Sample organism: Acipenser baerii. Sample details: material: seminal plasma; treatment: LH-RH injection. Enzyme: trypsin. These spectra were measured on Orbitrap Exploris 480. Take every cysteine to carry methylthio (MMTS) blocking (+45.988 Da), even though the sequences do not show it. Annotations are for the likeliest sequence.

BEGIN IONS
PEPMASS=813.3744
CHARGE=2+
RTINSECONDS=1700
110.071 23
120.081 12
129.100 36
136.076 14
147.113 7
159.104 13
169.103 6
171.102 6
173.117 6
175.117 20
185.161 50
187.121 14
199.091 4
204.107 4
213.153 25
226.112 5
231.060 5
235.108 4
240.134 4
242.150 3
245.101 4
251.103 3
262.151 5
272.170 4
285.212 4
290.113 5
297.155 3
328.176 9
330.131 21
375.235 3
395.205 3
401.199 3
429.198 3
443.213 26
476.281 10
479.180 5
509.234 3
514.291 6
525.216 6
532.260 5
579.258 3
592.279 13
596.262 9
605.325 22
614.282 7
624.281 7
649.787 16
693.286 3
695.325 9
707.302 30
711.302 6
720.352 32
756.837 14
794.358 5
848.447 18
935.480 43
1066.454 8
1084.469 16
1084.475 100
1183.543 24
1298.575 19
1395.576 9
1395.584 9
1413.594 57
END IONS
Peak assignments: {"y9": 1084.48, "y12": 1413.59, "y8": 935.48, "y6": 720.35, "y12^2": 707.30, "b4": 443.21, "y10": 1183.54, "y5": 605.33, "internal VDD": 330.13, "y1": 175.12, "y11": 1298.58, "y7": 848.45, "y11^2": 649.79, "y13^2": 756.84, "y10^2": 592.28, "y4": 476.28, "y12-H2O": 1395.58, "y2": 262.15, "internal DD": 231.06, "internal VDDV": 429.20, "y3": 375.24}
Shortlist: {"LVDDVCSKDETLSR": "99%"}
Mods: only the fixed ones
Chemical formula: C65H112N18O26S2
Monoisotopic mass: 1624.7437 Da
Share of listed intensity explained: 56%
Backbone bonds with an ion: 13 of 13
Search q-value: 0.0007
Specificity: one end was not made by the enzyme
Order not shown by the fragments: none